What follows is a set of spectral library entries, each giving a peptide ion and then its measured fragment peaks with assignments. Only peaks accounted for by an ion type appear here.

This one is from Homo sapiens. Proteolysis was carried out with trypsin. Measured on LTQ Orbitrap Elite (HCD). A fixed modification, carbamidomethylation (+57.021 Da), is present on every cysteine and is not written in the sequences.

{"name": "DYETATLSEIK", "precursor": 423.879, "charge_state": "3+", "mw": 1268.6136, "moz": [129.102, 130.086, 136.075, 147.112, 187.144, 189.087, 215.138, 217.082, 251.103, 260.197, 265.119, 279.097, 293.111, 312.155, 330.166, 371.228, 372.218, 389.236, 408.137, 458.259, 476.271, 491.175, 509.183, 562.207, 589.353, 672.392, 690.399, 743.430, 844.468], "int": [28, 22, 42, 32, 12, 7, 7, 24, 100, 48, 6, 25, 5, 12, 12, 8, 10, 9, 14, 7, 77, 16, 9, 8, 32, 6, 10, 8, 6], "annotation": ["y1-H2O", "y1-NH3", "imm. Y", "y1", "internal-TL-CO", "internal-SE-CO", "internal-TL", "internal-SE", "a2", "y2", "internal-YE-CO", "b2", "internal-YE", "internal-LSE-H2O", "internal-LSE", "y3-H2O", "y3-NH3", "y3", "b3", "y4-H2O", "y4", "b4-H2O", "b4", "b5-H2O", "y5", "y6-H2O", "y6", "y7-H2O", "y8-H2O"]}
Confidence: almost certain

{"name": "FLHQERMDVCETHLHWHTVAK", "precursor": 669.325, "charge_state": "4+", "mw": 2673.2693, "moz": [120.081, 129.102, 130.086, 147.113, 218.150, 231.098, 233.165, 317.218, 398.218, 418.262, 555.325, 604.285, 604.535, 604.788, 632.554, 741.405, 759.695, 773.842, 805.378, 878.455], "int": [100, 99, 34, 49, 58, 68, 72, 17, 24, 16, 23, 59, 39, 66, 18, 33, 32, 17, 70, 30], "annotation": ["imm. F", "y1-H2O", "y1-NH3", "y1", "y2", "internal-ET", "a2", "y3", "b3", "y4", "y5", "y19 4+", "y19 4+ M+1", "y19 4+ M+2", "y20 4+", "y6", "y18 3+", "b12 2+", "y19 3+", "y7"]}
Confidence: almost certain